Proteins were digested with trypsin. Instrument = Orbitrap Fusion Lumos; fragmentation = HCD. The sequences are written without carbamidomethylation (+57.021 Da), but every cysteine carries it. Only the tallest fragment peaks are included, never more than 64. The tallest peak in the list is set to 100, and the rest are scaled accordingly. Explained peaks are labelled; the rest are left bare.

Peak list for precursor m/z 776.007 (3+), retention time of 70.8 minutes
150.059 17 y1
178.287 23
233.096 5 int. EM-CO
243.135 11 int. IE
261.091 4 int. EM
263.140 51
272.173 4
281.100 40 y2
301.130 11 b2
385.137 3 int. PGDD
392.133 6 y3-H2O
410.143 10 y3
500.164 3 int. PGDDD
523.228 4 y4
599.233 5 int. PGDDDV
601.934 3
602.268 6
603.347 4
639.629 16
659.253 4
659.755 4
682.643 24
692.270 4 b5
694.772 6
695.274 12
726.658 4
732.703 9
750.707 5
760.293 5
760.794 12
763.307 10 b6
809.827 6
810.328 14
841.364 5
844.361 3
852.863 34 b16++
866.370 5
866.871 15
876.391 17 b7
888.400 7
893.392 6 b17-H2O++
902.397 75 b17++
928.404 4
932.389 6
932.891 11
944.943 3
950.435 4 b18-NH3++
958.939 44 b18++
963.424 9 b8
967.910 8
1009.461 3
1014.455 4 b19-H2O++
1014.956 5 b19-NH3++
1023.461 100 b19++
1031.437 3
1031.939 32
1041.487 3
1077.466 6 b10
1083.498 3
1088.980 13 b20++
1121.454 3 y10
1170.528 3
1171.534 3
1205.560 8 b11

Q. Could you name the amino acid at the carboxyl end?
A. Methionine, i.e. M.

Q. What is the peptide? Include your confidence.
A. {"HYFDEALSGGKPGDDDVIEMM": "99%"}